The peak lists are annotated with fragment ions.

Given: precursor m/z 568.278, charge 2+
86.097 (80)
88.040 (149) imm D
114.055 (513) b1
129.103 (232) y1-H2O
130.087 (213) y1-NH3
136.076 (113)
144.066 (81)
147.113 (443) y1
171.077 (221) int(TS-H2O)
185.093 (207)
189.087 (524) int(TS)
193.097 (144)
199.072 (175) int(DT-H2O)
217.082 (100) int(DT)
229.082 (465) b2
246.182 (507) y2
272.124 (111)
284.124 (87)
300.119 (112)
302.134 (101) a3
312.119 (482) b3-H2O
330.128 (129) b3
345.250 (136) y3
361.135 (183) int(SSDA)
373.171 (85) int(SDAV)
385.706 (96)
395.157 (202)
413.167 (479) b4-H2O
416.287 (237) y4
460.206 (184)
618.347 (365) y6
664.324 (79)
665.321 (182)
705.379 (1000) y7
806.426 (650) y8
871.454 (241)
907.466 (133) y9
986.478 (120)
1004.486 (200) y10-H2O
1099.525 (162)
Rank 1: [Acetyl]-ADTTSSDAVVK
Probability correct: 0.99
Other candidates: -
Chemical formula: C46H78N12O21; Calculated mass: 1134.5404 Da; Matched intensity: 78%; Source protein: Biotin carboxylase (SMACR_09567, A0A8S8ZG96); Protein's organism: Sordaria macrospora; Neutral mass: 1134.541 Da; Stretches of unproven order: S6-D7

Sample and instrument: organism=Sordaria macrospora. The sample: material: mycelium; medium: Sordaria Westergaard's medium with 50 nM biotin and 40 mg/L arginine; time: 4 days growth; treatment: biotin boost 10 µM, 30 min; extract: biotin affinity purification (Strep-Tactin). For digestion, trypsin was used. MS/MS acquired on Q Exactive HF. Peaks come from MaxQuant's processed lists, in which most multiply charged fragments are given as 1+.